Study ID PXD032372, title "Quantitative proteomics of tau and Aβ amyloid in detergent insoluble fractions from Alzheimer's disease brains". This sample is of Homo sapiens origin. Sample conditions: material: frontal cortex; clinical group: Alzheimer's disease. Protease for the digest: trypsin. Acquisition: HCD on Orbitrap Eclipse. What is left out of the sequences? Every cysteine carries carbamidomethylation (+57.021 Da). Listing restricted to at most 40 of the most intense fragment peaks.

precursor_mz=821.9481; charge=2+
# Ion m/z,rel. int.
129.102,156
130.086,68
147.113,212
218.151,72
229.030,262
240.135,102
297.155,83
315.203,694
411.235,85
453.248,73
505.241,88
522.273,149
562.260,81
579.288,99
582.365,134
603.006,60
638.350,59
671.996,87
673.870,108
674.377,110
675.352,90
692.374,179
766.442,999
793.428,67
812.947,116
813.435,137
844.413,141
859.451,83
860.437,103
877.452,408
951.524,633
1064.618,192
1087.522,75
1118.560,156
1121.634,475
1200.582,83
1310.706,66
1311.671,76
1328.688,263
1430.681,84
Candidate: [Gln->pyro-Glu]-QKGPQGLGQPSGPLPAK [99%]
Modified residues: cyclisation to pyroglutamate on the N-terminus | Elemental formula: C73H119N21O22 | Precursor mass error: -1.3 ppm | Matched intensity: 87% | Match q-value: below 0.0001 | Taxon: Homo sapiens | Neutral mass: 1641.882 Da | Stretches of unproven order: Q1-K2, P4-Q5, G8-Q9, P10-S11, P13-L14
Labelled peaks: y8 (766.442), y3 (315.203), y10 (951.524), y12 (1121.634), b9 (877.452), b14 (1328.688), y1 (147.113), y11 (1064.618), b7 (692.374), y1-H2O (129.102), b12 (1118.560), b5 (522.273), precursor-NH3^2+ (813.435), y6 (582.365), precursor-H2O^2+ (812.947), y14^2+ isotope (674.377), y14^2+ (673.870), b9-NH3 (860.437), b2 (240.135), b6 (579.288), b7-NH3 (675.352), b5-NH3 (505.241), internal KGPQ (411.235), b3 (297.155), b9-H2O (859.451), b6-NH3 (562.260), b14-NH3 (1311.671), internal PQGLG (453.248), y2 (218.151), y1-NH3 (130.086), b14-H2O (1310.706)